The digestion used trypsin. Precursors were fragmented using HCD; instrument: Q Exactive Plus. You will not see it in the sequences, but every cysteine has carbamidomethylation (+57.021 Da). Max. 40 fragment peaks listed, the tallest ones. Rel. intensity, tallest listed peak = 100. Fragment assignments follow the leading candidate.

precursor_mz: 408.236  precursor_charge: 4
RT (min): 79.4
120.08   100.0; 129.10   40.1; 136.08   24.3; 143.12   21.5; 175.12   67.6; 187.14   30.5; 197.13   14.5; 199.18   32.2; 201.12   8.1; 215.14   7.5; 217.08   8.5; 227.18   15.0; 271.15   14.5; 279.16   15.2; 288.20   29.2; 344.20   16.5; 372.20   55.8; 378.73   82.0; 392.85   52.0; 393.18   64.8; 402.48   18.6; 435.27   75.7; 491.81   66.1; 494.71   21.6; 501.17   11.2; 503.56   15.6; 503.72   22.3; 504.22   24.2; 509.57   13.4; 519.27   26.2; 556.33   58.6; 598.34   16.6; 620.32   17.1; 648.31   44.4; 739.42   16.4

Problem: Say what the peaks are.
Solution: 175.12 is y1 +R, 556.33 is y4 +RPQ, 378.73 is y6(2+) +TV, 435.27 is y7(2+) +I, 491.81 is y8(2+) +L, 271.15 is b2 +RN, 372.20 is b3 +T, 519.27 is b4 +F, 648.31 is b5 +E, 739.42 is y6-17, 344.20 is a3, 187.14 is IT-28 internal, 197.13 is IT-18 internal, 199.18 is LI-28 internal, 201.12 is TV internal, 215.14 is IT internal, 227.18 is LI internal, 120.08 is imm(F)

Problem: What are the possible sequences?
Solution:
1. RNTFELITVRPQR - 99%

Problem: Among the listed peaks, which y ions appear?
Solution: y1, y4, y6, y7 and y8.

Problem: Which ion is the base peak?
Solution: The signal at m/z 120.08 corresponds to imm(F), namely the immonium ion of phenylalanine.

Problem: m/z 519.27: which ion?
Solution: The ion at m/z 519.27 is b4, corresponding to the first 4 residues (RNTF), charge 1+.

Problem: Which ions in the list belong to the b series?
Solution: b2, b3, b4 and b5.